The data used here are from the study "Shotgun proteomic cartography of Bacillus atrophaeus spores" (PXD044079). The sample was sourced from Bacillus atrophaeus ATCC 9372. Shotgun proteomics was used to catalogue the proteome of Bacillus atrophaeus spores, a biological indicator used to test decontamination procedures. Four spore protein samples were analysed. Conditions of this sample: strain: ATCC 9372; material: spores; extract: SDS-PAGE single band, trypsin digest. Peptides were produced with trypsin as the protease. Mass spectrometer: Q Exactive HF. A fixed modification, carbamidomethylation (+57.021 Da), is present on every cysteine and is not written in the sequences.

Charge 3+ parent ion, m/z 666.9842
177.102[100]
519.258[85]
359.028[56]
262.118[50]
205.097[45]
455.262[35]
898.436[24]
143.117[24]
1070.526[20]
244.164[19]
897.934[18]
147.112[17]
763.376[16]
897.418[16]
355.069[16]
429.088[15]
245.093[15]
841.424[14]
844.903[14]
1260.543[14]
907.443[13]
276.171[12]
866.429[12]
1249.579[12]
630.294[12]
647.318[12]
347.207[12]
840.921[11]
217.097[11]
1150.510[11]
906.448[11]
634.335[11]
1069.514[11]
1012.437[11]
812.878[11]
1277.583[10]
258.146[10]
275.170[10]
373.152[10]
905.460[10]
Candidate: GFGILNHTFDSYQPM(ox)QK (0.99)
Modifications: oxidation on M15
Matched intensity: 59%
Bonds covered: 10 of 16
From protein: Large ribosomal subunit assembly factor BipA (bipA, A0ABM5LW21)
Residues: 463-479
Fragment ions: 147.11 is y1 | 177.10 is a2 | 205.10 is b2 | 245.09 is internal-PM(ox) | 258.15 is y2-NH3 | 262.12 is b3 | 275.17 is y2 | 373.15 is internal-QPM(ox) | 455.26 is y4-CH4SO | 519.26 is y4 | 630.29 is y5-NH3 | 647.32 is y5 | 812.88 is y13++ | 897.42 is y7 | 897.93 is y15++ | 898.44 is y15++ 13C | 1012.44 is y8 | 1260.54 is y10